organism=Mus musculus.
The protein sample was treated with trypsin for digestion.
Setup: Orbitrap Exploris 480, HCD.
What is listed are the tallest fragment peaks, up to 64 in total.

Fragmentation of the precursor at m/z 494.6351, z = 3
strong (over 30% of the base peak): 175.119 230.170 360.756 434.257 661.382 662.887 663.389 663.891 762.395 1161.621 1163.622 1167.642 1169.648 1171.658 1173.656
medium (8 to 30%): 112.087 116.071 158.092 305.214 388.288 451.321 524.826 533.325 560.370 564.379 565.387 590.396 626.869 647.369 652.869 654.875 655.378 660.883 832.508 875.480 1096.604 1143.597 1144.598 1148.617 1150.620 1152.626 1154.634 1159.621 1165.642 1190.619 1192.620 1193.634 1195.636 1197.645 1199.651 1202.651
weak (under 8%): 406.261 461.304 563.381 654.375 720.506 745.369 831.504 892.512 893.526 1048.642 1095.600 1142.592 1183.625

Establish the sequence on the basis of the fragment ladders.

The precursor appears at m/z 494.6351 with charge 3+; its neutral mass is 1480.883 Da.

Reading the y ions from the C-terminus, with water plus a proton (19.018) as the start:
y1 175.119: +156.101 = R
y3 720.506: +545.387 = tentatively K(+304.21) + L/I, order unknown
y? 1048.642: +328.136 = an unassigned stretch
How far from the last y ion to MH+? 433.25 = E with the terminal +304.21

The b ladder begins at 1.007 (a proton) and is read from the N-terminus:
b1 434.257: +433.250 = E with the terminal +304.21
b2 533.325: +99.068 = V
b3 647.369: +114.044 = N
b4 762.395: +115.026 = D
b5 875.480: +113.085 = L/I
Mass difference, last b ion to MH+ minus H2O: 588.40 = tentatively K(+304.21) + R, order unknown

Given the precursor mass, the b ion at 875.480 and the y ion at 175.119 break bonds that are 432.30 apart: K(+304.21)

Sequence matched: [TMTpro]-EVNDLK[TMTpro]R (theoretical mass 1480.886 Da). Note that the steps do not separate L from I.

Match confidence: high
Peak assignments: 175.119 = y1, 720.506 = y3, 360.756 = y3++, 1048.642 = y6, 524.826 = y6++, 434.257 = b1, 533.325 = b2, 647.369 = b3, 762.395 = b4, 875.480 = b5, 158.092 = y1-NH3, 590.396 = y2-NH3, 745.369 = b4-NH3, 406.261 = a1, 112.087 = imm(R-NH3), 305.214 = intact tag